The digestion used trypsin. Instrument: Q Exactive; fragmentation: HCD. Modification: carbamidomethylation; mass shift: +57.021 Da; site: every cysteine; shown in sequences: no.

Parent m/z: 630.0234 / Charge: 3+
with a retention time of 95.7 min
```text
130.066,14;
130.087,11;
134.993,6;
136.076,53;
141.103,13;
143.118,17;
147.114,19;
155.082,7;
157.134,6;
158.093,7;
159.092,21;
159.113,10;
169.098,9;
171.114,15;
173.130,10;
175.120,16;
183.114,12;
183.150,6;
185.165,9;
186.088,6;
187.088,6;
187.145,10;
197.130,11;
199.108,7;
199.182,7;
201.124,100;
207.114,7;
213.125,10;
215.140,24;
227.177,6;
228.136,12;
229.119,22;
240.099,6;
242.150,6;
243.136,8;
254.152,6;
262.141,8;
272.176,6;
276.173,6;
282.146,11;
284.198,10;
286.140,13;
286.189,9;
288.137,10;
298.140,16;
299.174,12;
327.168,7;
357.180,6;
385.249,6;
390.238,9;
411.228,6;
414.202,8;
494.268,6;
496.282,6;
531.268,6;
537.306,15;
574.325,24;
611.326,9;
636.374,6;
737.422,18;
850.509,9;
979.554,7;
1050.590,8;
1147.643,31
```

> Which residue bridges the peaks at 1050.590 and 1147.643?
Gap: 97.053 | Match: proline (P) | Residue mass: 97.053

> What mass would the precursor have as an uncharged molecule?
The value is 1887.048 Da, the product of (m/z − 1.00728) and 3.

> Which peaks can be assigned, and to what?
[(147.114, "y1 +K"), (262.141, "y2 +D"), (390.238, "y3 +K"), (537.306, "y4 +F"), (636.374, "y5 +V"), (737.422, "y6 +T"), (850.509, "y7 +I"), (979.554, "y8 +E"), (1050.590, "y9 +A"), (1147.643, "y10 +P"), (574.325, "y10++"), (229.119, "b2 +DL"), (357.180, "b3 +Q"), (414.202, "b4 +G"), (130.087, "y1-NH3"), (201.124, "a2"), (284.198, "internal GIL"), (298.140, "internal PAE"), (299.174, "internal LQG"), (385.249, "internal GILT"), (411.228, "internal PAEI")]

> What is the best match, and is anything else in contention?
DLQGILTPAEITVFKDK
Confidence: 99%